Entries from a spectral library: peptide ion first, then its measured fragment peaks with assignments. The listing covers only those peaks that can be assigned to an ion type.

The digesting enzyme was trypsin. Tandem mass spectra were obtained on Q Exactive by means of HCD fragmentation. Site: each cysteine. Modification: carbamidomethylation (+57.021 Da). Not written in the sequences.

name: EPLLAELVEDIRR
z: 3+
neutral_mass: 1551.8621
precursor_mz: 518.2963
peak_mz: [112.087, 157.133, 173.092, 175.119, 183.149, 185.128, 185.164, 199.108, 199.180, 201.087, 209.092, 211.143, 213.159, 215.139, 222.655, 227.175, 243.133, 280.169, 314.169, 322.176, 344.691, 394.223, 413.238, 435.260, 444.303, 450.766, 506.283, 515.287, 542.303, 550.805, 559.331, 607.347, 663.889, 670.361, 671.346, 688.372, 770.413, 787.435, 883.499, 1083.568]
relInt: [3, 3, 6, 24, 4, 5, 3, 3, 13, 13, 18, 3, 2, 5, 14, 5, 4, 4, 13, 4, 3, 9, 2, 5, 10, 25, 10, 34, 6, 100, 5, 49, 27, 2, 11, 5, 8, 4, 4, 2]
assignment: ["immonium R-NH3", "LA-CO internal", "AE-CO internal", "y1", "PL-CO internal", "LA internal", "LV-CO internal", "a2", "LL-CO internal", "AE internal", "b2-H2O", "PL internal", "LV internal", "EL-CO internal", "y3^2+", "LL internal", "EL internal", "y4^2+", "LAE internal", "b3-H2O", "y5^2+", "y6^2+", "AELV internal", "b4-H2O", "y3", "y7^2+", "y8-H2O^2+", "y8^2+", "y4-NH3", "y9^2+", "y4", "y10^2+", "y11^2+", "y5-H2O", "y5-NH3", "y5", "y6-NH3", "y6", "y7-NH3", "y9-NH3"]
Probability: 99%

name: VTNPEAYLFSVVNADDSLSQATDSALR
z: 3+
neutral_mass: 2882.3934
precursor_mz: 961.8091
peak_mz: [120.081, 136.076, 158.092, 173.127, 175.119, 183.113, 186.087, 201.123, 212.103, 214.118, 216.098, 227.102, 288.202, 297.155, 298.138, 301.114, 315.165, 359.239, 412.182, 416.141, 429.247, 446.272, 461.201, 541.259, 561.299, 574.286, 612.299, 662.346, 715.365, 721.354, 733.381, 757.347, 758.337, 775.358, 843.427, 844.412, 861.442, 870.430, 888.445, 930.458, 931.449, 948.473, 1035.520, 1061.552, 1104.542, 1148.592, 1203.594, 1263.611, 1378.641, 1449.673, 1563.727, 1662.785]
relInt: [14, 5, 6, 8, 25, 7, 10, 10, 5, 10, 8, 7, 11, 14, 22, 6, 9, 12, 4, 6, 4, 43, 10, 5, 21, 9, 9, 44, 4, 8, 51, 5, 5, 15, 5, 12, 31, 6, 17, 8, 5, 100, 8, 21, 9, 19, 5, 14, 22, 14, 14, 5]
assignment: ["immonium F", "immonium Y", "y1-NH3", "a2", "y1", "b2-H2O", "NA internal", "b2", "NP internal", "VN internal", "TN internal", "PE internal", "y2", "b3-H2O", "b3-NH3", "NAD internal", "b3", "y3", "NPEA internal", "NADD internal", "y4-NH3", "y4", "PEAY internal", "b5", "y5", "PEAYL internal", "b6", "y6", "y7-H2O", "PEAYLF internal", "y7", "b7-H2O", "b7-NH3", "b7", "y8-H2O", "y8-NH3", "y8", "b8-H2O", "b8", "y9-H2O", "y9-NH3", "y9", "b9", "y10", "b10-H2O", "y11", "b11-H2O", "y12", "y13", "y14", "y15", "y16"]
Probability: 99%

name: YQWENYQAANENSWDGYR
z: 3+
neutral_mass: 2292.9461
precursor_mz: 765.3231
peak_mz: [136.076, 159.091, 175.119, 275.102, 292.129, 395.203, 406.171, 478.205, 510.229, 607.252, 696.306, 704.267, 721.289, 783.339, 880.355, 884.349, 897.380, 1026.418, 1123.428, 1140.473, 1194.472, 1211.495, 1282.526]
relInt: [100, 20, 18, 7, 41, 56, 9, 7, 21, 7, 20, 12, 16, 26, 8, 7, 27, 11, 7, 24, 8, 9, 12]
assignment: ["immonium Y", "immonium W", "y1", "b2-NH3", "b2", "y3", "NYQ internal", "b3", "y4", "b4", "y5", "b5-NH3", "b5", "y6", "y7-NH3", "b6", "y7", "y8", "y9-NH3", "y9", "y10-NH3", "y10", "y11"]
Probability: 99%